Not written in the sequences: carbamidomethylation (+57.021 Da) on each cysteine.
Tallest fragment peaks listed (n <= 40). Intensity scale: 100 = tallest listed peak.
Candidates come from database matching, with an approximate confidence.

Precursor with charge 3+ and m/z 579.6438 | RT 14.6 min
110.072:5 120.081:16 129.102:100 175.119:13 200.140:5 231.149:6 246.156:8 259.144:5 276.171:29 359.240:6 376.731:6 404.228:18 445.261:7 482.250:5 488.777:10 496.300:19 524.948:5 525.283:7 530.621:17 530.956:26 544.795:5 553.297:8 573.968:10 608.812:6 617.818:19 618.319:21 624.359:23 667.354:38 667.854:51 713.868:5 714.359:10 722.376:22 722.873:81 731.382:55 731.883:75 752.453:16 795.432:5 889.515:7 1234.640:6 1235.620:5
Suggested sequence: FKQVEESHKQHLAR
P(correct): 0.99
Not ruled out: none
Mods: none | Elemental formula: C76H121N25O22 | Theoretical neutral mass: 1735.9118 Da | Share of listed intensity explained: 80% | Bond coverage: 13 of 13 | Protein match: Noelin (OLFM1, Q99784) | Protein's organism: Homo sapiens | Observed mass: 1735.910 Da
Ion assignments:
- 110.072: imm. H
- 120.081: imm. F
- 175.119: y1+
- 246.156: y2+
- 259.144: b2-NH3+
- 276.171: b2+
- 359.240: y3+
- 376.731: y6++
- 404.228: b3+
- 445.261: y7++
- 488.777: y8++
- 496.300: y4+
- 530.621: y13+++
- 530.956: y13+++ 13C
- 553.297: y9++
- 573.968: parent-NH3+++
- 608.812: y10-H2O++
- 617.818: y10++
- 618.319: y10++ 13C
- 624.359: y5+
- 667.354: y11++
- 667.854: y11++ 13C
- 722.376: y12-H2O++
- 722.873: y12-NH3++
- 731.382: y12++
- 731.883: y12++ 13C
- 752.453: y6+
- 795.432: y13++
- 889.515: y7+
- 1234.640: y10+

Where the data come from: Origin (species): Homo sapiens. Proteins were cut into peptides with trypsin. These are HCD spectra.